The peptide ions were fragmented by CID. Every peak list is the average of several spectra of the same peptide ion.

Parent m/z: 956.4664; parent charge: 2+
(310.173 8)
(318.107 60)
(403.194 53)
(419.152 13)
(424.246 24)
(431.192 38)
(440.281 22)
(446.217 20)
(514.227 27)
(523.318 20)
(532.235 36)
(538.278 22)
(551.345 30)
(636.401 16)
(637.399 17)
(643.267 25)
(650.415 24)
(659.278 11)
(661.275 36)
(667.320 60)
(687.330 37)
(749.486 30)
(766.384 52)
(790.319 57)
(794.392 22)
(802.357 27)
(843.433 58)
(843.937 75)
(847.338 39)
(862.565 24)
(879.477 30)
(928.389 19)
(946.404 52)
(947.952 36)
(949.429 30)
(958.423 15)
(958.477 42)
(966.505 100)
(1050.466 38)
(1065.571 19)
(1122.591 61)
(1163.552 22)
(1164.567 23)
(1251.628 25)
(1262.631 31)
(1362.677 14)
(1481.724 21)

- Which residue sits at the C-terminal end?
  Lysine, K.

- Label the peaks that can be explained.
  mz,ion
310.173,y2 +YK
538.278,y4 +DL
667.320,y5 +E
766.384,y6 +V
879.477,y7 +L
966.505,y8 +S
1065.571,y9 +V
1122.591,y10 +G
1251.628,y11 +E
1481.724,y13 +TE
318.107,b3 +MAD
431.192,b4 +I
532.235,b5 +T
661.275,b6 +E
790.319,b7 +E
847.338,b8 +G
946.404,b9 +V
1362.677,y12-H2O
514.227,b5-H2O
643.267,b6-H2O
928.389,b9-H2O
403.194,a4
947.952,p-NH3++

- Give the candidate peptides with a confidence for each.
  MADITEEGVSLVEDLYK (99%)